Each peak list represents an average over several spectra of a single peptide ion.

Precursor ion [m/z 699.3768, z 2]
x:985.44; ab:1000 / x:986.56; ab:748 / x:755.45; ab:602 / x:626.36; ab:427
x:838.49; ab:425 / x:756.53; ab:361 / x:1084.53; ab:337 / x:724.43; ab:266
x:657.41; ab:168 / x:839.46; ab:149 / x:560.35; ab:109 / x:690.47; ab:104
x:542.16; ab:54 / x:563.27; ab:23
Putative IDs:
- EALVFNVPFFSK, 0.90
Elemental formula: C69H100N14O17 | Monoisotopic mass: 1396.7391 Da | Matched intensity: 91% | Backbone bonds with an ion: 4 of 11 | Order not fixed by the main ion series: E1-L3, V7-K12
Labelled peaks:
x:985.44; ab:1000; ion:y(8) / x:986.56; ab:748; ion:y(8) isotope / x:755.45; ab:602; ion:b(7)-H2O / x:626.36; ab:427; ion:?
x:838.49; ab:425; ion:y(7) / x:756.53; ab:361; ion:b(7)-H2O isotope / x:1084.53; ab:337; ion:y(9) / x:724.43; ab:266; ion:y(6)
x:657.41; ab:168; ion:b(6)-NH3 / x:839.46; ab:149; ion:y(7) isotope / x:560.35; ab:109; ion:b(5) / x:690.47; ab:104; ion:precursor-H2O++
x:542.16; ab:54; ion:b(5)-H2O / x:563.27; ab:23; ion:?

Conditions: Origin (species): Plasmodium falciparum. Fragmentation | CID. Expect fragment mass errors of up to 0.5 m/z.